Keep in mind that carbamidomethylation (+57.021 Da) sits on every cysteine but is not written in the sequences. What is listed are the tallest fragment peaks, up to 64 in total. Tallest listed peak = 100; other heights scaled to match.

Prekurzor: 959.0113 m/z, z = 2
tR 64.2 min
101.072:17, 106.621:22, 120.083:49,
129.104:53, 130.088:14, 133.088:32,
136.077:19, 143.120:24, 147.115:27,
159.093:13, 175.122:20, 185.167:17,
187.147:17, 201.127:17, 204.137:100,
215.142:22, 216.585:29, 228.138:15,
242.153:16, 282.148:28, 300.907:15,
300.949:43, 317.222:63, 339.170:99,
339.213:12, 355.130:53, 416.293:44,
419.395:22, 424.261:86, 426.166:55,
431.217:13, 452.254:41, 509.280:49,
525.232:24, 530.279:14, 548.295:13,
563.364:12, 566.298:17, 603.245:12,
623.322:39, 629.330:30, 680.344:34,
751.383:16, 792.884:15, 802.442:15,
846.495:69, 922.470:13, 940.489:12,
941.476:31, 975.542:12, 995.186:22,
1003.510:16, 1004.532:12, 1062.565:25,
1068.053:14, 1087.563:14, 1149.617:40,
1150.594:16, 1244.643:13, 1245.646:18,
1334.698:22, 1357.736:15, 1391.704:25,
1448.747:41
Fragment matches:
m/z 147.115: y1 +K
m/z 204.137: y2 +G
m/z 317.222: y3 +I
m/z 416.293: y4 +V
m/z 563.364: y5 +F
m/z 846.495: y7 +PW
m/z 975.542: y8 +E
m/z 1062.565: y9 +S
m/z 1149.617: y10 +S
m/z 1334.698: y13 +GGA
m/z 1391.704: y14 +G
m/z 1448.747: y15 +G
m/z 129.104: y1-H2O
m/z 130.088: y1-NH3
m/z 282.148: b3-NH3
m/z 339.170: b4-NH3
m/z 452.254: b5-NH3
m/z 509.280: b6-NH3
m/z 566.298: b7-NH3
m/z 623.322: b8-NH3
m/z 680.344: b9-NH3
m/z 751.383: b10-NH3
m/z 101.072: a1
m/z 228.138: internal GLG
m/z 530.279: internal PWFV
m/z 120.083: imm(F)
m/z 159.093: imm(W)
Candidate sequences:
1. QGLGIGGGGASSEPWFVIGK - very strong
Modifications: none; Monoisotopic mass: 1915.9792 Da; Error: +15.0 ppm; Bond coverage: 12 of 19; Protein match: tRNA-specific 2-thiouridylase MnmA (mnmA, A0AAW9K9J1)

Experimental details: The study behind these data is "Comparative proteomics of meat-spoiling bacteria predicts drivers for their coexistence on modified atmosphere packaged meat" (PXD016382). Sample conditions: material: bacterial cells; medium: meat simulation medium; time: exponential growth phase. The digest was prepared with trypsin. The mass spectrometer used was Q Exactive HF-X, with HCD as the fragmentation method.